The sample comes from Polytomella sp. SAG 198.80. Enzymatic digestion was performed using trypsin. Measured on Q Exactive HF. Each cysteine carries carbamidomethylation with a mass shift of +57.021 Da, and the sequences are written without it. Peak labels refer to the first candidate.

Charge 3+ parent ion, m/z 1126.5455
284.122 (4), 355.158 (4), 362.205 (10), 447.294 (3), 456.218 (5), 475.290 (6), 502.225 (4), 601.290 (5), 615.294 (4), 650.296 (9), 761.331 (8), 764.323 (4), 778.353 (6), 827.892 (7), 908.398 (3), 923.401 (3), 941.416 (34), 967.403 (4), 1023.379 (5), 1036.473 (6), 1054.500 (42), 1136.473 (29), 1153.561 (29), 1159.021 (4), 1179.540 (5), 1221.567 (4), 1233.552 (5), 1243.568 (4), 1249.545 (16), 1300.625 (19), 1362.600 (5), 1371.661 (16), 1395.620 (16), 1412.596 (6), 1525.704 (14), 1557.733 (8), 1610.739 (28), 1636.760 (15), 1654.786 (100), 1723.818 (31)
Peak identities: 456.22 [y4]; 650.30 [y6 +GH]; 778.35 [y7 +Q]; 941.42 [y8 +Y]; 1054.50 [y9 +I]; 1153.56 [y10 +V]; 1300.63 [y11 +F]; 1371.66 [y12 +A]; 1557.73 [y14 +AD]; 1654.79 [y15 +P]; 827.89 [y15(2+)]; 1395.62 [y25(2+)]; 362.21 [b3 +VVY]; 475.29 [b4 +L]; 1610.74 [b14]; 1723.82 [b15 +I]; 761.33 [y7-NH3]; 923.40 [y8-H2O]; 1036.47 [y9-H2O]; 1636.76 [y15-H2O]; 447.29 [a4]; 284.12 [int(PAD)]; 355.16 [int(PADA)]; 502.23 [int(PADAF)]; 601.29 [int(PADAFV)]
Proposed peptides:
1. VVYLLGSDDFKDEEIPADAFVIYQGHHGDK (prob. 90%)
Molecular formula: C154H225N37O49 | Precursor mass error: -3.1 ppm | Cleavages seen: 14 of 29